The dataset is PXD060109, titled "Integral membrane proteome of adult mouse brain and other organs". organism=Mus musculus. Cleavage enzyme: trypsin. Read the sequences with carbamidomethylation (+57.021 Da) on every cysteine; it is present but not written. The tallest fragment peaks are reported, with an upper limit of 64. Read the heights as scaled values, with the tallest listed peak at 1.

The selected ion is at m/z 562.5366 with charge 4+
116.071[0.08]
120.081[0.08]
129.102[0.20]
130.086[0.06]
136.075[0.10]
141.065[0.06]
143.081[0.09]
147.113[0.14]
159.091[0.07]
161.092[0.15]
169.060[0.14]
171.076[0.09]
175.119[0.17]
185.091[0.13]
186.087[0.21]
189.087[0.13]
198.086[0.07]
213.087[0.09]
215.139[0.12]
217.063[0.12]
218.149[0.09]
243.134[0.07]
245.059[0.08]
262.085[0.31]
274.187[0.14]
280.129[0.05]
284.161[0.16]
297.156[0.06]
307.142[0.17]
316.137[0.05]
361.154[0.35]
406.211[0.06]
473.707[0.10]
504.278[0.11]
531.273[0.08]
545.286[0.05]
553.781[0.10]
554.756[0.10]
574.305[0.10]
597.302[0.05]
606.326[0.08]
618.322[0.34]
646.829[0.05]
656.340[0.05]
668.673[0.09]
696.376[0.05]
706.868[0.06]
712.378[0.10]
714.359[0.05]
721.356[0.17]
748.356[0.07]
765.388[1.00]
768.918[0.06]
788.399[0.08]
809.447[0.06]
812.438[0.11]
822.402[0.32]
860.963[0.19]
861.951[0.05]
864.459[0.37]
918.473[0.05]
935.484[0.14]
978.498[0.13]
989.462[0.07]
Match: GQEPDPSLLEQHKQLEAEAK, 90%
Formula: C96H155N27O35
Error: -0.3 ppm
Observed mass: 2246.117 Da
Explained peaks:
116.071[0.08] ?
120.081[0.08] ?
129.102[0.20] y1-H2O
130.086[0.06] y1-NH3
136.075[0.10] ?
141.065[0.06] ?
143.081[0.09] ?
147.113[0.14] y1
159.091[0.07] ?
161.092[0.15] ?
169.060[0.14] b2-NH3
171.076[0.09] ?
175.119[0.17] ?
185.091[0.13] ?
186.087[0.21] b2
189.087[0.13] ?
198.086[0.07] ?
213.087[0.09] ?
215.139[0.12] ?
217.063[0.12] ?
218.149[0.09] y2
243.134[0.07] ?
245.059[0.08] ?
262.085[0.31] ?
274.187[0.14] ?
280.129[0.05] ?
284.161[0.16] ?
297.156[0.06] ?
307.142[0.17] ?
316.137[0.05] ?
361.154[0.35] ?
406.211[0.06] ?
473.707[0.10] ?
504.278[0.11] ?
531.273[0.08] ?
545.286[0.05] ?
553.781[0.10] ?
554.756[0.10] ?
574.305[0.10] y15^3
597.302[0.05] ?
606.326[0.08] ?
618.322[0.34] ?
646.829[0.05] y11-H2O^2
656.340[0.05] ?
668.673[0.09] ?
696.376[0.05] ?
706.868[0.06] ?
712.378[0.10] y12^2
714.359[0.05] ?
721.356[0.17] b13-H2O^2
748.356[0.07] ?
765.388[1.00] ?
768.918[0.06] y13^2
788.399[0.08] y7
809.447[0.06] ?
812.438[0.11] y14^2
822.402[0.32] ?
860.963[0.19] y15^2
861.951[0.05] ?
864.459[0.37] ?
918.473[0.05] y16^2
935.484[0.14] ?
978.498[0.13] ?
989.462[0.07] ?
Probable second peptide in the scan: M[+15.9949]NVFNTEVR (2+), giving 175.119 is y1, 262.085 is b2, 274.187 is y2, 361.154 is b3, 504.278 is y4, 618.322 is y5, 765.388 is y6, 864.459 is y7, 978.498 is y8